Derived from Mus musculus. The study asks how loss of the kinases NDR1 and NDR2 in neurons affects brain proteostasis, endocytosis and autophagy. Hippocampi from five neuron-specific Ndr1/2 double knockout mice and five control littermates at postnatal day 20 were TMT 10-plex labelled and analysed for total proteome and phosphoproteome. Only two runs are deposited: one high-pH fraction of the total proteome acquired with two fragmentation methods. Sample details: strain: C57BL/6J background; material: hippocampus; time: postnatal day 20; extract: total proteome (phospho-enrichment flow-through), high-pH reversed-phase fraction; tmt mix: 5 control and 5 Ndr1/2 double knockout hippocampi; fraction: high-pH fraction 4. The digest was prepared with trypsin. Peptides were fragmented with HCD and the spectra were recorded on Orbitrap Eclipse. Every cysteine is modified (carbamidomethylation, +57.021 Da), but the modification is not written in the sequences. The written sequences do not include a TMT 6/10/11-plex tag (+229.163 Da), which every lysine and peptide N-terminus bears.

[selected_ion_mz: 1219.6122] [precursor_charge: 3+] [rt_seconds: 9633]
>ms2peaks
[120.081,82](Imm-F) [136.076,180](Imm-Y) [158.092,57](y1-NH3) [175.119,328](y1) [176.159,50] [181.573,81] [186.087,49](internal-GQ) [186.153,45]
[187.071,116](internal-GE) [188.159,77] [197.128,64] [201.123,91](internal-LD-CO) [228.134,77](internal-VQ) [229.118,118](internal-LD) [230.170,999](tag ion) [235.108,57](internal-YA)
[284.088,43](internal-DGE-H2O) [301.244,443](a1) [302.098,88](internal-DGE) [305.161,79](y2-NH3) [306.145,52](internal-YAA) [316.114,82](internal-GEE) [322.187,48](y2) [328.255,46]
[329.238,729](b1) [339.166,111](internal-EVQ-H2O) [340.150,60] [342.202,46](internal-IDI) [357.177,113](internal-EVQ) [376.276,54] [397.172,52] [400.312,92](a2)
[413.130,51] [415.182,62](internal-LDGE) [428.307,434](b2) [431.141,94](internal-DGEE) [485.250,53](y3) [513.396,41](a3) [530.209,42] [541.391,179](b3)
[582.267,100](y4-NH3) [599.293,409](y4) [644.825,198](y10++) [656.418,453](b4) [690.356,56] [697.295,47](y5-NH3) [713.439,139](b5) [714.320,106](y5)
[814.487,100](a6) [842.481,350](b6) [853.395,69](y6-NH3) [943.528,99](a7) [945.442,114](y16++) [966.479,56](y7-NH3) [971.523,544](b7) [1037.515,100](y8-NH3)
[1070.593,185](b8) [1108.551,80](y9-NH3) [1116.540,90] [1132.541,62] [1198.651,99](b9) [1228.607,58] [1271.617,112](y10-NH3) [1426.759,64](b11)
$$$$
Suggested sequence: VVLDGEEVQIDILDTAGQEDYAAIRDNYFR (confidence 99%)
Mods: only the fixed ones
Formula: C158[13C]4H251N40[15N]O55
Error: -1.7 ppm
Share of listed intensity explained: 90%